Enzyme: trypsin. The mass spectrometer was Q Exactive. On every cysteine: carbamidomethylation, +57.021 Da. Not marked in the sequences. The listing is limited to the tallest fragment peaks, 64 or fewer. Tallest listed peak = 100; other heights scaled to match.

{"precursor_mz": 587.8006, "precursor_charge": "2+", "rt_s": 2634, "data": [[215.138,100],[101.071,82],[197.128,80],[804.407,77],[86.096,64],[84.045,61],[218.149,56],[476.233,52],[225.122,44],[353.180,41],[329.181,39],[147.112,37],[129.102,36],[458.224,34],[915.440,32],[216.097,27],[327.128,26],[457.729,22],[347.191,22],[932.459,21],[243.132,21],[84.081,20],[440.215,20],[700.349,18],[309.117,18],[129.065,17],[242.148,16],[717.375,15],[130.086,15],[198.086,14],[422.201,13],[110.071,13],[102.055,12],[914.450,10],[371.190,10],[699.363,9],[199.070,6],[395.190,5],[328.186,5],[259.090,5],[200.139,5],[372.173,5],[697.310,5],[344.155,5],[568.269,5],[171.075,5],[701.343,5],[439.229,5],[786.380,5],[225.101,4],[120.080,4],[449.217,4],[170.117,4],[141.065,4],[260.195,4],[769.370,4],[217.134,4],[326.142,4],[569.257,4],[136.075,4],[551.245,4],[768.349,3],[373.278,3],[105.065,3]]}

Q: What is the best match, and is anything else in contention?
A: SQIEQLEAEK (95%); else SQIEQLEEAK (5%)

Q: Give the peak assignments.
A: immonium E-18 (84.05), immonium K-17 (84.08), immonium L/I (86.10), immonium Q (101.07), immonium E (102.06), y1-18 (129.10), y1-17 (130.09), y1 (147.11), b2-18 (198.09), b2-17 (199.07), b2 (216.10), b3 (329.18), y3 (347.19), int. QIE-18 (353.18), int. QIE (371.19), b4-18 (440.22), b4 (458.22), y4 (476.23), b5-18 (568.27), b5-17 (569.26), b6 (699.36), y6-17 (700.35), y6 (717.38)

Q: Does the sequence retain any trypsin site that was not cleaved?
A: Missed cleavages: none.

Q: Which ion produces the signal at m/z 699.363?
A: m/z: 699.363 | Ion: b6 | Description: the first 6 residues (SQIEQL), charge 1+

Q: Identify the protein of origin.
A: Uncharacterized protein (MEDL_18454, A0A8S3RBJ4), residues 1371 to 1380 (other genes whose proteins hold it: 1).